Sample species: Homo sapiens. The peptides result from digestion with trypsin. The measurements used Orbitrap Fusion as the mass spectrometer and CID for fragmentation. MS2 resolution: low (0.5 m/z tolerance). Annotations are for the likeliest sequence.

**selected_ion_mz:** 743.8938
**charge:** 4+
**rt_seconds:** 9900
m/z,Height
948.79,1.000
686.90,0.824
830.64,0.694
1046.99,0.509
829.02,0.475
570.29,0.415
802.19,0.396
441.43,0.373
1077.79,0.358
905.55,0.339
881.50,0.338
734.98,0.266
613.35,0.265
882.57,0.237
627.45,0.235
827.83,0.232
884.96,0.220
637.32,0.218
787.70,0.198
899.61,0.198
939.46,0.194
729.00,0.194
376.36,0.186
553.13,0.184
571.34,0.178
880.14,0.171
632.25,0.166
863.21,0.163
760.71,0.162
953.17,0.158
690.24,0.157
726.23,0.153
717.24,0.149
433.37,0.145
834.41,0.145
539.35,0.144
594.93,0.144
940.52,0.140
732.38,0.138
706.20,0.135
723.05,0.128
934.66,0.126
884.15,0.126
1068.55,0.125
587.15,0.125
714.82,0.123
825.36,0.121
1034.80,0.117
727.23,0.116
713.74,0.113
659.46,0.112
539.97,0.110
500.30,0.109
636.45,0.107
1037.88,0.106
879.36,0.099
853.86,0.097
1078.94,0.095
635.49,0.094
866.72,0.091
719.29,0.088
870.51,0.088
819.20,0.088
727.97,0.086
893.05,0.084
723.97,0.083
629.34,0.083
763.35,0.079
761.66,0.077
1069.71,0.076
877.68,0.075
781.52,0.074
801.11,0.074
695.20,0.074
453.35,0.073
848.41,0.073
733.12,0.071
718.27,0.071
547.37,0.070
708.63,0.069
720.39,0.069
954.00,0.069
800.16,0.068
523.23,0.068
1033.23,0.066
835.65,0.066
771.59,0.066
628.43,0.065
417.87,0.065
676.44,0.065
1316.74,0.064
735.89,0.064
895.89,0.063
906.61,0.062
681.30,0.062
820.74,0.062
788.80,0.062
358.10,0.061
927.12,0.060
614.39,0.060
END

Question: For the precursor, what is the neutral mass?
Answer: 2971.546 Da, the result of (m/z minus 1.00728) times 4.

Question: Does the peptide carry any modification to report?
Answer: Yes, as follows: a TMT 6/10/11-plex tag on the N-terminus and carbamidomethylation on C2.

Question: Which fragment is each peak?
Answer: 500.30 = y4, 613.35 = y5, 881.50 = y7, 441.43 = y7++, 1077.79 = y9, 717.24 = y12++, 760.71 = y13++, 829.02 = y14++, 953.17 = y16++, 1034.80 = y17++, 690.24 = y17+++, 632.25 = b3, 763.35 = b4, 834.41 = b5, 905.55 = b6, 1068.55 = b7, 1316.74 = b9, 827.83 = b12++, 948.79 = b14++, 1046.99 = b16++, 882.57 = y7 isotope, 906.61 = b6 isotope, 1069.71 = b7 isotope, 1078.94 = y9 isotope

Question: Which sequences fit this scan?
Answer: (tmt)-IC(cam)EMAAYFTHSNLQPVHMILVLR
Posterior probability: 99%

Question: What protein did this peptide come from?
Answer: Coatomer subunit alpha (COPA, P53621), residues 1084 to 1106.

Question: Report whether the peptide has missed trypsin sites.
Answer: Missed cleavages: none.